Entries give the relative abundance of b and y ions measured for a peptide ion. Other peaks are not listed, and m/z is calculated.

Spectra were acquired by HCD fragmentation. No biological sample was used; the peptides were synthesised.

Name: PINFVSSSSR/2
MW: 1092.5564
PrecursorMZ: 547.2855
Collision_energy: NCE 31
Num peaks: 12
175.119 2 y1
211.144 21 b2
325.187 20 b3
349.183 2 y3
436.215 5 y4
472.255 9 b4
523.247 31 y5
571.324 2 b5
622.315 29 y6
769.384 24 y7
883.427 100 y8
996.511 17 y9

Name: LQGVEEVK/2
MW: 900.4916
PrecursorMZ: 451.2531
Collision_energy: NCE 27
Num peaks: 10
147.113 5 y1
242.150 29 b2
246.181 12 y2
299.171 3 b3
375.224 4 y3
394.711 6 y7 2+
504.266 7 y4
603.335 3 y5
660.356 100 y6
788.415 12 y7

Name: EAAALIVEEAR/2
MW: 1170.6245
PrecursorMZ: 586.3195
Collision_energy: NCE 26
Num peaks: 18
175.119 3 y1
201.087 16 b2
246.156 8 y2
272.124 18 b3
343.161 19 b4
358.701 2 y6 2+
375.199 8 y3
415.243 4 y7 2+
456.245 22 b5
504.241 28 y4
569.329 8 b6
603.310 93 y5
668.398 2 b7
716.394 100 y6
829.478 48 y7
900.515 23 y8
971.552 19 y9
1042.589 1 y10

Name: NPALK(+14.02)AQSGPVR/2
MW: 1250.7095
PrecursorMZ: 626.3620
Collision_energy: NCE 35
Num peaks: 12
175.119 7 y1
212.103 37 b2
283.140 30 b3
396.224 7 b4
428.754 7 y8 2+
485.296 10 y9 2+
520.814 9 y10 2+
569.341 100 y11 2+
643.352 19 y6
714.389 61 y7
856.500 61 y8
969.584 34 y9

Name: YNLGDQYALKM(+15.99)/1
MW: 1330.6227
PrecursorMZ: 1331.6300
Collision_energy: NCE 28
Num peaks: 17
278.114 18 b2
294.148 53 y2
391.198 12 b3
407.232 46 y3
478.269 68 y4
563.246 22 b5
641.333 61 y5
691.305 46 b6
769.391 59 y6
854.368 76 b7
884.418 10 y7
925.405 100 b8
941.440 23 y8
1038.489 89 b9
1054.524 32 y9
1166.584 49 b10
1168.567 13 y10

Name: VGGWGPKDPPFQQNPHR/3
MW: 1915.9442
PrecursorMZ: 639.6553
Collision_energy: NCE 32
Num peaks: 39
157.097 14 b2
175.119 67 y1
205.119 9 y3 2+
214.119 12 b3
262.140 5 y4 2+
312.178 7 y2
390.199 5 y6 2+
399.201 12 b8 2+
400.198 9 b4
409.231 70 y3
447.727 16 b9 2+
457.219 14 b5
463.733 5 y7 2+
496.253 16 b10 2+
512.260 16 y8 2+
523.274 51 y4
560.786 100 y9 2+
569.788 7 b11 2+
618.299 9 y10 2+
633.817 7 b12 2+
651.332 74 y5
682.367 19 b7
730.873 16 y12 2+
754.868 5 b14 2+
759.384 21 y13 2+
779.391 72 y6
797.394 60 b8
803.394 7 b15 2+
852.424 30 y14 2+
871.924 5 b16 2+
880.934 9 y15 2+
894.447 33 b9
909.445 37 y16 2+
926.459 37 y7
1023.512 16 y8
1120.565 47 y9
1138.568 16 b11
1235.592 5 y10
1266.627 5 b12

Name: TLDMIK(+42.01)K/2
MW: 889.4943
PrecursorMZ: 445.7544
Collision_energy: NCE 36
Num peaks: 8
147.113 7 y1
215.139 14 b2
317.218 100 y2
330.166 7 b3
430.302 21 y3
561.343 14 y4
676.370 39 y5
789.454 4 y6

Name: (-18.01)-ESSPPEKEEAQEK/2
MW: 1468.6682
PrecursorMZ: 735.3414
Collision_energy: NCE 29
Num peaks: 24
147.113 15 y1
276.155 17 y2
383.156 10 b4
404.214 5 y3
475.251 14 y4
480.209 2 b5
498.219 2 b9 2+
533.738 2 b10 2+
544.267 8 y9 2+
592.793 100 y10 2+
604.294 8 y5
609.251 4 b6
636.309 12 y11 2+
662.289 1 b12 2+
733.336 14 y6
861.431 14 y7
866.389 7 b8
990.474 5 y8
995.432 10 b9
1066.469 5 b10
1087.527 25 y9
1184.579 2 y10
1194.527 4 b11
1323.570 5 b12

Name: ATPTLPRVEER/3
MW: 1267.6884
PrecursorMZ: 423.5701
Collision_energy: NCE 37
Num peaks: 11
173.092 18 b2
175.119 32 y1
304.162 39 y2
393.217 31 y6 2+
433.204 3 y3
449.759 27 y7 2+
483.274 2 b9 2+
500.283 100 y8 2+
532.273 8 y4
548.809 65 y9 2+
785.426 4 y6